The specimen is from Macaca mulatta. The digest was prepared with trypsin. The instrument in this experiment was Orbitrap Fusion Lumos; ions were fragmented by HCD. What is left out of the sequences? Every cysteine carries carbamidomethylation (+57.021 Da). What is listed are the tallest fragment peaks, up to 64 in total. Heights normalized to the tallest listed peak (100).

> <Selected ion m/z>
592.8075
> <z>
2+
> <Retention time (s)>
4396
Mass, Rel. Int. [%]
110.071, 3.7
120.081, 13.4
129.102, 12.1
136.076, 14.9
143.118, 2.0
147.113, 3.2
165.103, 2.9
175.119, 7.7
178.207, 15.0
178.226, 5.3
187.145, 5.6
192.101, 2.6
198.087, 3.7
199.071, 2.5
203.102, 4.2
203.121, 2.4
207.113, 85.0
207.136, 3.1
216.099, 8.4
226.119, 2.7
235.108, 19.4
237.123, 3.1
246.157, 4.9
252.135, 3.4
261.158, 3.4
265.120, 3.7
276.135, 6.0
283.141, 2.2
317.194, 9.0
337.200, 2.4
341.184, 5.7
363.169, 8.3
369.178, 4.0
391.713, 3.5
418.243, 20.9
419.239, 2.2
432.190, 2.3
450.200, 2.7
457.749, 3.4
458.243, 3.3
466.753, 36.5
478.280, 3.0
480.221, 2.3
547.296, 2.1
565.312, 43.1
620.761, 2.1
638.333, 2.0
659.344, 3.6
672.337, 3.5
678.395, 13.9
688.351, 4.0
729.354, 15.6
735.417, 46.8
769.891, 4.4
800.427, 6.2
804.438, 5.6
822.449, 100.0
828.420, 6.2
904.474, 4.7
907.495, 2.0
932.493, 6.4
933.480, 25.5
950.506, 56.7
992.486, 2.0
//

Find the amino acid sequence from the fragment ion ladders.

The uncharged mass of the precursor at m/z 592.8075 (2+) is 1183.600 Da.

Series: y; read from: C-terminus; start: water plus a proton (19.018):
y1 175.119: +156.101 = R
y2 246.157: +71.038 = A
y3 317.194: +71.037 = A
y4 418.243: +101.049 = T
y5 565.312: +147.069 = F
y6 678.395: +113.083 = L/I
y7 735.417: +57.022 = G
y8 822.449: +87.032 = S
y9 950.506: +128.057 = Q
End of the y ladder to MH+: 234.10 = perhaps A + Y, or F + S, or H + P (order unknown)

b-ion series, N-terminus onward, starting at 1.007 (a proton):
b2 235.108: +234.101 = perhaps A + Y, or F + S, or H + P (order unknown)
b3 363.169: +128.061 = Q
b4 450.200: +87.031 = S

So far the sequence reads [234.101]QSGLFTAAR, with masses in place of the unread parts. Leu and Ile weigh the same, so both are written L.

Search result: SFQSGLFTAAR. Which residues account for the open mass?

SF weighs 234.100, for the gap of 234.101.
The whole peptide comes to 1183.599 Da, against 1183.600 measured.

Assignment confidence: 0.99
Annotation:
120.081 immonium F
175.119 y1
198.087 int(QS-H2O)
207.113 a2
216.099 int(QS)
235.108 b2
246.157 y2
276.135 int(FQ)
317.194 y3
363.169 b3
418.243 y4
432.190 b4-H2O
450.200 b4
466.753 y9-H2O++
547.296 y5-H2O
565.312 y5
678.395 y6
735.417 y7
804.438 y8-H2O
822.449 y8
932.493 y9-H2O
933.480 y9-NH3
950.506 y9
992.486 b10-H2O